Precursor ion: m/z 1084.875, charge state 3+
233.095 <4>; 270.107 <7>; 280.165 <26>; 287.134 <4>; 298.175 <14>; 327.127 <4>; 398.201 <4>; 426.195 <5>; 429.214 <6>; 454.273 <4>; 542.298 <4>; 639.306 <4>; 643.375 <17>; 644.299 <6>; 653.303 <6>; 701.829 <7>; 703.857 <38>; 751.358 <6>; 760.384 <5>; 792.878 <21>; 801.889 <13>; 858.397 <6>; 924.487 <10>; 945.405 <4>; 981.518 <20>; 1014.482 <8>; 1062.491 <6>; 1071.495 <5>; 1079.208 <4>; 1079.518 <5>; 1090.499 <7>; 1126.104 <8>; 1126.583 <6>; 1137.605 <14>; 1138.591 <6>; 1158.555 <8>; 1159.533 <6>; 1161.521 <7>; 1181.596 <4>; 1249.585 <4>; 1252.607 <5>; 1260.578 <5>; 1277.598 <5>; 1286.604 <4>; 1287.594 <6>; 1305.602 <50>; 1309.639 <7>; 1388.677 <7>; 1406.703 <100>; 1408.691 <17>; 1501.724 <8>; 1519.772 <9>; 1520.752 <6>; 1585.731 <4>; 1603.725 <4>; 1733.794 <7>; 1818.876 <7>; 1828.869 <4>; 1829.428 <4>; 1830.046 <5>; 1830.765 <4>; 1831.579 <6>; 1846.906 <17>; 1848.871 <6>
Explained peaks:
  454.273 y4
  924.487 y8
  981.518 y9 +G
  1137.605 y11 +GV
  1309.639 y13 +GD
  1406.703 y14 +P
  703.857 y14²⁺
  1519.772 y15 +L
  287.134 b3 +SQA
  1014.482 b9
  1071.495 b10 +G
  1158.555 b11 +S
  1305.602 b12 +F
  653.303 b12²⁺
  701.829 b13²⁺ +P
  1501.724 b14 +V
  751.358 b14²⁺
  801.889 b15²⁺ +T
  1733.794 b16 +M
  1846.906 b17 +L
  1388.677 y14-H2O
  270.107 b3-NH3
  1287.594 b12-H2O
  644.299 b12-H2O²⁺
  1585.731 b15-NH3
  792.878 b15-H2O²⁺
  858.397 b16-H2O²⁺
  1828.869 b17-H2O
  1277.598 a12
  1079.208 precursor-NH3³⁺
  233.095 TM internal
  280.165 PVT-H2O internal
  298.175 PVT internal
  327.127 PGDG internal
  426.195 PGDGV internal
  429.214 PVTM internal
  542.298 PVTML internal
Peptide matches:
1. SQAEDVRVEGSFPVTMLPGDGVGPELMHAVK | firm
Mods: none
Calculated mass: 3251.5955 Da
Share of listed intensity explained: 74%
Backbone bonds with an ion: 15 of 30
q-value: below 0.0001
Source protein: Isocitrate dehydrogenase [NAD] subunit beta, mitochondrial (IDH3B, O43837)
Location: 38-68
Order taken from the database: S1-A3, E4-E9, G19-D20, G21-V22, P24-M27, H28-K31

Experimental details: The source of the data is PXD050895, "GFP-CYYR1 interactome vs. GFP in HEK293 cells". organism=Homo sapiens. Recorded for this sample: strain: HEK293; material: cell lysate; extract: GFP-Trap affinity pull-down. Proteins were digested with trypsin. Instrument: Q Exactive HF-X; fragmentation: HCD.